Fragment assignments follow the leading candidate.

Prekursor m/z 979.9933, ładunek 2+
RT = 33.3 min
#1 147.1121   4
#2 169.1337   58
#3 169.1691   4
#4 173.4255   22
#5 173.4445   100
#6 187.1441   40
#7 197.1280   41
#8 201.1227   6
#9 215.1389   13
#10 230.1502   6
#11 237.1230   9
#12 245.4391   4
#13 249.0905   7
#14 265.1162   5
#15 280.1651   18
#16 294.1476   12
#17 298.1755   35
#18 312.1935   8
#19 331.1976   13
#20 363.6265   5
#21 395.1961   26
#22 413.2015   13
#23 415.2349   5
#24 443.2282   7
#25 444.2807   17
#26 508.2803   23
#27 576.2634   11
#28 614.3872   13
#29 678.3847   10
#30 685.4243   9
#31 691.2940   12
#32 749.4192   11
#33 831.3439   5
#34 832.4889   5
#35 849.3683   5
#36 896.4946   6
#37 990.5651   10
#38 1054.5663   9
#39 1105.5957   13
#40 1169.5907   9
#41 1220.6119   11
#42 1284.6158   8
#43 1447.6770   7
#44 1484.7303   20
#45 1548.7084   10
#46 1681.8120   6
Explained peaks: 147.11: y1, 294.15: y2, 395.20: y3, 508.28: y4, 678.38: y6, 749.42: y7, 896.49: y8, 1054.57: y10, 1169.59: y11, 1284.62: y12, 1447.68: y13, 1548.71: y14, 215.14: b2, 312.19: b3, 230.15: y2-CH4SO, 331.20: y3-CH4SO, 444.28: y4-CH4SO, 614.39: y6-CH4SO, 685.42: y7-CH4SO, 832.49: y8-CH4SO, 990.57: y10-CH4SO, 1105.60: y11-CH4SO, 1220.61: y12-CH4SO, 1484.73: y14-CH4SO, 197.13: b2-H2O, 187.14: a2, 280.17: int PVT-H2O, 298.18: int PVT, 576.26: int PVTYD, 691.29: int PVTYDD
Leading candidate: TLPVTYDDGTFAGIITM[+15.9949]K
Estimated confidence: 99%
Also possible: none in contention
Modified residues: oxidation on M17
Molecular formula: C88H139N19O29S
Cleavages seen: 14 of 17
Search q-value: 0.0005
Protein match: inorganic diphosphatase (ppaC, Q18D73)
Residues: 98-115
Precursor neutral mass: 1957.972 Da

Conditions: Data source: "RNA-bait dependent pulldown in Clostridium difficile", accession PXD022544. Organism(s): Clostridioides difficile 630. Sample details: strain: 630; material: cell lysate; extract: RNA-bait pull-down eluate (streptavidin beads). The proteins underwent trypsin digestion. Peptides were fragmented with HCD and the spectra were recorded on Orbitrap Fusion.